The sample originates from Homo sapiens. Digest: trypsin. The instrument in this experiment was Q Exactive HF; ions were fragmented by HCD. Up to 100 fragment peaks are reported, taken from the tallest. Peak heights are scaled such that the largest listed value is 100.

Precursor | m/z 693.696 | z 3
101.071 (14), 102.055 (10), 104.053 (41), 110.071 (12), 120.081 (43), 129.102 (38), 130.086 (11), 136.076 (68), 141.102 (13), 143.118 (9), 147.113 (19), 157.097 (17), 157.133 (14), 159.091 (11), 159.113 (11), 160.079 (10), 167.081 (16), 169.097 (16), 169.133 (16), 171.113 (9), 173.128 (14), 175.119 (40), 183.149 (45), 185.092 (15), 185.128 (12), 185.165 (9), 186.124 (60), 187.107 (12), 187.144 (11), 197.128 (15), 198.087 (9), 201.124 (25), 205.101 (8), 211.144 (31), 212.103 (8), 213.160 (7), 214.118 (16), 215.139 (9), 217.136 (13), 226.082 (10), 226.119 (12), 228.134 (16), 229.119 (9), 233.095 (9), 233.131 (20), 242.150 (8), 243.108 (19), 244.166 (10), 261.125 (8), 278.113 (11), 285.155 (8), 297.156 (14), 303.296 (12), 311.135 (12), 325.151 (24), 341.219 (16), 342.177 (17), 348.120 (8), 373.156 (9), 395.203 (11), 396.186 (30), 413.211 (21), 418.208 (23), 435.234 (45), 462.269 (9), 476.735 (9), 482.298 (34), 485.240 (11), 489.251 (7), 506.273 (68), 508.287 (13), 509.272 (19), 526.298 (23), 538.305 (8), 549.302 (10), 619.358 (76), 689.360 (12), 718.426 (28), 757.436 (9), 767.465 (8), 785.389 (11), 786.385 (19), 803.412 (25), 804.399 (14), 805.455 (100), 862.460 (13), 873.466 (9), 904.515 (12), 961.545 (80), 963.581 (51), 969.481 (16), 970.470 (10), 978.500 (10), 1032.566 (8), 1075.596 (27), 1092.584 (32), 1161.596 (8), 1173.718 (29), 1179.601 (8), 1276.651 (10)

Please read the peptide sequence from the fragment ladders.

The precursor sits at m/z 693.696 with charge 3+, so the neutral mass is 2078.066 Da.

Here is the y series, read from the C-terminus and starting from water plus a proton (19.018):
y1 175.119: +156.101 = R
y3 435.234: +260.115 = a mass that would fit L/I + M(+15.99), or P + Y
y4 506.273: +71.039 = A
y5 619.358: +113.085 = L/I
y6 718.426: +99.068 = V
y7 805.455: +87.029 = S
y8 904.515: +99.060 = V
y9 961.545: +57.030 = G
y10 1092.584: +131.039 = M
y11 1179.601: +87.017 = S
y12 1276.651: +97.050 = P
Remaining mass between the last y ion and MH+: 802.42 = a gap that this step does not resolve

b series, N-terminal residue first, counted from a proton (1.007):
b2 243.108: +242.101 = a mass that would fit N + Q
b3 342.177: +99.069 = V
b4 413.211: +71.034 = A
b5 526.298: +113.087 = L/I
b6 689.360: +163.062 = Y
b7 803.412: +114.052 = N

Result: <242.101>VALYNPSMGVSVLA<260.115>R, incomplete where a mass is shown. I and L are not distinguished.

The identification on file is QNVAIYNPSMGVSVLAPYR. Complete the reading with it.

QN weighs 242.102, for the gap of 242.101.
PY weighs 260.116, for the gap of 260.115.
Total: 2078.062 Da calculated, 2078.066 Da from the precursor.

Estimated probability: 0.99
Peak labels: 175.12 (y1) | 435.23 (y3) | 506.27 (y4) | 619.36 (y5) | 718.43 (y6) | 805.46 (y7) | 904.52 (y8) | 961.55 (y9) | 1092.58 (y10) | 1179.60 (y11) | 1276.65 (y12) | 243.11 (b2) | 342.18 (b3) | 413.21 (b4) | 526.30 (b5) | 689.36 (b6) | 803.41 (b7) | 418.21 (y3-NH3) | 489.25 (y4-NH3) | 1161.60 (y11-H2O) | 226.08 (b2-NH3) | 325.15 (b3-NH3) | 395.20 (b4-H2O) | 396.19 (b4-NH3) | 508.29 (b5-H2O) | 509.27 (b5-NH3) | 785.39 (b7-H2O) | 786.39 (b7-NH3) | 969.48 (b9-H2O) | 970.47 (b9-NH3) | 101.07 (a1) | 129.10 (internal GV-CO) | 141.10 (internal AP-CO) | 143.12 (internal VA-CO) | 157.10 (internal GV) | 157.13 (internal AI-CO) | 159.11 (internal VS-CO) | 167.08 (internal PS-H2O) | 169.10 (internal AP) | 171.11 (internal VA) | 185.09 (internal PS) | 185.13 (internal AI) | 185.17 (internal VL-CO) | 186.12 (internal NV-CO) | 187.11 (internal VS) | 212.10 (internal NP) | 213.16 (internal VL) | 214.12 (internal NV) | 261.13 (internal PY) | 278.11 (internal YN) | 285.16 (internal NVA) | 373.16 (internal PSMG) | 104.05 (Imm-M) | 136.08 (Imm-Y)